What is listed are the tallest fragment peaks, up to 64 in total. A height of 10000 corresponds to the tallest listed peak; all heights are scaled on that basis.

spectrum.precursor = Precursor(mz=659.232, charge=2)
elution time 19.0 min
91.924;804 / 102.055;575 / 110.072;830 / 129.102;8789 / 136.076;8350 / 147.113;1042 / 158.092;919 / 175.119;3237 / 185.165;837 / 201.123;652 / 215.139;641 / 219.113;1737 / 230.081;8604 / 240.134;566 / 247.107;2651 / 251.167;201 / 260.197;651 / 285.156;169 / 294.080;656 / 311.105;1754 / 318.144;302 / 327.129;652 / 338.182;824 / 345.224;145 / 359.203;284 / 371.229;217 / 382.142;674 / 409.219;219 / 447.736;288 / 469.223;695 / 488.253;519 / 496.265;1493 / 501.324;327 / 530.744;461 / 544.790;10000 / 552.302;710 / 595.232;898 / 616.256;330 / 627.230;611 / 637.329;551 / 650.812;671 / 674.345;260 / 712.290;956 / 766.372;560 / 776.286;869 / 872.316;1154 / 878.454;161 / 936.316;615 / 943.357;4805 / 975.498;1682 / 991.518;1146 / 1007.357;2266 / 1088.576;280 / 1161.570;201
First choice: YM[+15.9949]AC[+57.0215]C[+57.0215]M[+15.9949]MYR
Reliability: near certain, 98%
Other candidates: n/a
Theoretical neutral mass: 1316.4480 Da
Backbone bonds with an ion: 7 of 8
Precursor neutral mass: 1316.449 Da
Order not fixed by the main ion series: Y1-M2
Ion assignments: [(175.119, "y1"), (338.182, "y2"), (469.223, "y3"), (616.256, "y4"), (776.286, "y5"), (936.316, "y6"), (1007.357, "y7"), (311.105, "b2"), (382.142, "b3"), (158.092, "y1-17"), (712.290, "y5-64"), (872.316, "y6-64"), (943.357, "y7-64"), (247.107, "b2-64"), (318.144, "b3-64"), (627.230, "precursor-64^2+"), (136.076, "Imm-Y")]

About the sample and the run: Proteolytic enzyme: trypsin. The measurements were made on Q Exactive HF.